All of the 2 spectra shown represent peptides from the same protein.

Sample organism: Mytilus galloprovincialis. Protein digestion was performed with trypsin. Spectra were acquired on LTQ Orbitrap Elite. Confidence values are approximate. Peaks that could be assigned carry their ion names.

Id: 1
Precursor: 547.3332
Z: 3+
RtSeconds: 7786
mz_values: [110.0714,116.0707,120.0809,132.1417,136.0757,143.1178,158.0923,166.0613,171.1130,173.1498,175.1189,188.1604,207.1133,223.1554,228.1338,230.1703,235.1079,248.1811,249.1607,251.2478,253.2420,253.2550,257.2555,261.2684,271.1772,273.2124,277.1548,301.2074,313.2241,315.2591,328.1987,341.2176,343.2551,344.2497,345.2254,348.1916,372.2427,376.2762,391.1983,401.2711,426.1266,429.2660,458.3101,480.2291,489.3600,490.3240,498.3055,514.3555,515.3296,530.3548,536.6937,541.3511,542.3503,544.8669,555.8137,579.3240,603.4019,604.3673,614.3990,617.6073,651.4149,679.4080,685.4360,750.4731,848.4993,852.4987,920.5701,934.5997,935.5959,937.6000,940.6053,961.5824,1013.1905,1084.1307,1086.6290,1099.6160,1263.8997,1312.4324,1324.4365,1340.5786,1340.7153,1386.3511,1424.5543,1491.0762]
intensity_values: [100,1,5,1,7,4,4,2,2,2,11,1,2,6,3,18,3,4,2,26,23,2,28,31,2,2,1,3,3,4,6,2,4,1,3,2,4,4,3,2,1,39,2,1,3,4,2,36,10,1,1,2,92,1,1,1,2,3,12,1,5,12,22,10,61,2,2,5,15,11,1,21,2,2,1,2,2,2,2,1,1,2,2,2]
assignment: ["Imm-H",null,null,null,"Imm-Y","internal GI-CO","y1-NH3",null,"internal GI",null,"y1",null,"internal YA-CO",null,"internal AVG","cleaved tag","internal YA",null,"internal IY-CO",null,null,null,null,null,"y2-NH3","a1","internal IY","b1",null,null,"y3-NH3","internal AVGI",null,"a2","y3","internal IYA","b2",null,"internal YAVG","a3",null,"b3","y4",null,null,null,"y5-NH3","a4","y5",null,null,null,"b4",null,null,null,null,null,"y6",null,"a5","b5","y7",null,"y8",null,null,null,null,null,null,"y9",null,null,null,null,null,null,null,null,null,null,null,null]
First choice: [TMT6plex]-AAGIHIYAVGIGLR, probability 99%

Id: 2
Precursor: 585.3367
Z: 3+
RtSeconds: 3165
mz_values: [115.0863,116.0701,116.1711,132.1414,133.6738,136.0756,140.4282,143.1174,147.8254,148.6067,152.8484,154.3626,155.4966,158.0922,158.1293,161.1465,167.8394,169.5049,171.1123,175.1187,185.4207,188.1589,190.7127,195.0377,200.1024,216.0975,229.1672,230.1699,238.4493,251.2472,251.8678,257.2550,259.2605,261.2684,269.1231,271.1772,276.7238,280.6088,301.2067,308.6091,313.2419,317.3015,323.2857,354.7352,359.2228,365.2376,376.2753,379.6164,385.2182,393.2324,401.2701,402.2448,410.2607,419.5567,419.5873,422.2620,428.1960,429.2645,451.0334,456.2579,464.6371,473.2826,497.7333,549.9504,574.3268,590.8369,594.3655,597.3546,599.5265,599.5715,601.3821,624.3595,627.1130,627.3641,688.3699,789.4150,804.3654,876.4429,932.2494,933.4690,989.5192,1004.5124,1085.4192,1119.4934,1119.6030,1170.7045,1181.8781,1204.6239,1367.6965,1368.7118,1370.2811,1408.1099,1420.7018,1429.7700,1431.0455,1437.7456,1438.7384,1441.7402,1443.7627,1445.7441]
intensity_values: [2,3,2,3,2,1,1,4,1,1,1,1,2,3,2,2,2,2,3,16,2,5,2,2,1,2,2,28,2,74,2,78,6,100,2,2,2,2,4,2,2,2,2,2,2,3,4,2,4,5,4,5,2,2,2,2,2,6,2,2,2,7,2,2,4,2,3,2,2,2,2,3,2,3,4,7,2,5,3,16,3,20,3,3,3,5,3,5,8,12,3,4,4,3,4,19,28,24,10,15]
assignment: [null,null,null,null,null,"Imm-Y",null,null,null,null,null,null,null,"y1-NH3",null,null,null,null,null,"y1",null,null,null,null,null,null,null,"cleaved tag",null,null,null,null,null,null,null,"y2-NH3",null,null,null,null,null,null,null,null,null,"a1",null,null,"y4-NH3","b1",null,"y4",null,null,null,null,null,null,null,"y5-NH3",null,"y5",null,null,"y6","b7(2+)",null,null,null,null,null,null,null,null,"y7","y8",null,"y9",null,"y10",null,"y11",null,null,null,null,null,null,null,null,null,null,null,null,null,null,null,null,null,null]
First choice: [TMT6plex]-YK[TMT6plex]AGSTNTAGGLR, probability 99%

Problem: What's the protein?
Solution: Collagen, type VI, alpha (MGAL_10B022863, A0A8B6H779).